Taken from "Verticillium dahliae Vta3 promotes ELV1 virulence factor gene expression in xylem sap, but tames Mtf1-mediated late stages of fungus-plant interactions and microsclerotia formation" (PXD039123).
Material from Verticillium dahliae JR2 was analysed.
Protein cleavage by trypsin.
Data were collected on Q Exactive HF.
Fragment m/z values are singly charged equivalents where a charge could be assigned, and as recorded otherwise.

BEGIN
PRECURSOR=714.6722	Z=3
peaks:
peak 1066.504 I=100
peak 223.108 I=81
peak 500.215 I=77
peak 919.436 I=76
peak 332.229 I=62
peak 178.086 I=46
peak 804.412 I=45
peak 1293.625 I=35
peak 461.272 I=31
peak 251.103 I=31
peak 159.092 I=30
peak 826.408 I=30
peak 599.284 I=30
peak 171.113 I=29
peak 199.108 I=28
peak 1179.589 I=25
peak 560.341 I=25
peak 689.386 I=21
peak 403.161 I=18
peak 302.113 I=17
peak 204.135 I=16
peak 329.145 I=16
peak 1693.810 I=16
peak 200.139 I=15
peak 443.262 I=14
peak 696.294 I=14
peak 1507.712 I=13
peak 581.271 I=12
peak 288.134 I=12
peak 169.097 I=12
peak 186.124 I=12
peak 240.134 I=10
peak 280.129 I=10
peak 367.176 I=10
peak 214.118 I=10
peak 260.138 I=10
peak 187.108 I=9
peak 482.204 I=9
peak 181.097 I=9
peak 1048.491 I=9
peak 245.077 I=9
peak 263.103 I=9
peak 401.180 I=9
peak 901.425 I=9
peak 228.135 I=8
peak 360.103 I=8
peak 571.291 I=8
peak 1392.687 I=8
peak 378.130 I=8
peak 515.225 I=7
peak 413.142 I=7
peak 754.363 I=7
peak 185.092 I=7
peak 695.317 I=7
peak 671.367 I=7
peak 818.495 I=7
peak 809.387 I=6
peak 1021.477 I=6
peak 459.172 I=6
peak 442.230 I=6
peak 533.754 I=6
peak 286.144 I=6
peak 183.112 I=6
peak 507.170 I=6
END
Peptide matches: {"YSPTWDVNIFDDEVEKK(cam)": "75%"}
Measured neutral mass: 2140.995 Da
Explained peaks: 159.092 W immonium; 171.113 int. PT-CO; 181.097 int. PT-H2O; 185.092 int. SP; 186.124 y1-H2O; 187.108 y1-NH3; 199.108 int. PT; 200.139 int. NI-CO; 204.135 y1; 214.118 int. VN; 223.108 a2; 228.135 int. NI; 245.077 int. DE; 251.103 b2; 260.138 int. TW-CO; 263.103 int. FD; 288.134 int. TW; 302.113 int. WD; 329.145 int. DVN; 332.229 y2; 360.103 int. DDE; 378.130 int. FDD; 401.180 int. WDV; 403.161 int. TWD; 442.230 int. DVNI; 443.262 y3-H2O; 459.172 int. DDEV; 461.272 y3; 500.215 int. PTWD; 507.170 int. FDDE; 515.225 int. WDVN; 533.754 y8(2+); 560.341 y4; 599.284 int. PTWDV; 671.367 y5-H2O; 689.386 y5; 754.363 y12(2+); 804.412 y6; 901.425 y7-H2O; 919.436 y7; 1048.491 y8-H2O; 1066.504 y8; 1179.589 y9; 1293.625 y10; 1392.687 y11; 1507.712 y12; 1693.810 y13